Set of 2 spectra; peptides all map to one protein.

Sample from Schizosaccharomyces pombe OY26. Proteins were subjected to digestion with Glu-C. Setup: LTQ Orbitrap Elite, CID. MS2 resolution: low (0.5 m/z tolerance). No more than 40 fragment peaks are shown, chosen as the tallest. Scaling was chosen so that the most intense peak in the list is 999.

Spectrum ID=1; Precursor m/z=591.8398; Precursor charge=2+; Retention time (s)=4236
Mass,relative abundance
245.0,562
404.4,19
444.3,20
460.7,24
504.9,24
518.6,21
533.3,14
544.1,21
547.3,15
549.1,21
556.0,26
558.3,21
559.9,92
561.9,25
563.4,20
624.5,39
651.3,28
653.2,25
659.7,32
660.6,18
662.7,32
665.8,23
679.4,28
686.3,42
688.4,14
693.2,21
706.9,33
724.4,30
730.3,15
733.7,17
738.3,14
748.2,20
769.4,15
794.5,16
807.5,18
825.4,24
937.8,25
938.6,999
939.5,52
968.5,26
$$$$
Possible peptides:
1. TIAKPNVTIPE (confidence 99%)
Marked peaks: {"y2+": 245.0, "y5+": 558.3, "b7+": 724.4, "b8-H2O+": 807.5, "b8+": 825.4, "b9+": 938.6, "b9+ M+1": 939.5, "y9+": 968.5}

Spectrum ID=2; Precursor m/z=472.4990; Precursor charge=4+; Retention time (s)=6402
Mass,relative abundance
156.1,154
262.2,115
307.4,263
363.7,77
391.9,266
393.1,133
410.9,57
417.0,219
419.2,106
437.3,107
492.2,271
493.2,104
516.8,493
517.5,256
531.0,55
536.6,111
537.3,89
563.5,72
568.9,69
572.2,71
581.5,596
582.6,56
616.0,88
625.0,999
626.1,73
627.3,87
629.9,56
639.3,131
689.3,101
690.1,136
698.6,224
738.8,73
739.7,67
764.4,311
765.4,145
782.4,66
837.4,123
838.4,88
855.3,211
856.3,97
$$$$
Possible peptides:
1. FNMVFSEIPLRLFHH (confidence 99%)
Marked peaks: {"y1+": 156.1, "b2+": 262.2, "y7+++": 307.4, "b6++": 363.7, "y10+++": 417.0, "b7-H2O++": 419.2, "b4+": 492.2, "b4+ M+1": 493.2, "y8++": 516.8, "y9++": 581.5, "y10-H2O++": 616.0, "y10++": 625.0, "b5+": 639.3, "y11-H2O++": 689.3, "y11++": 698.6, "y12-H2O++": 738.8, "b7-H2O+": 837.4, "b7+": 855.3, "b7+ M+1": 856.3}

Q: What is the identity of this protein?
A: Bifunctional purine biosynthesis protein ade10 (ade10, O74928).

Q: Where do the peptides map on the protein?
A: TIAKPNVTIPE (105-115), FNMVFSEIPLRLFHH (571-585).

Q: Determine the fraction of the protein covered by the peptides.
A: 26 of 585 residues covered (4%).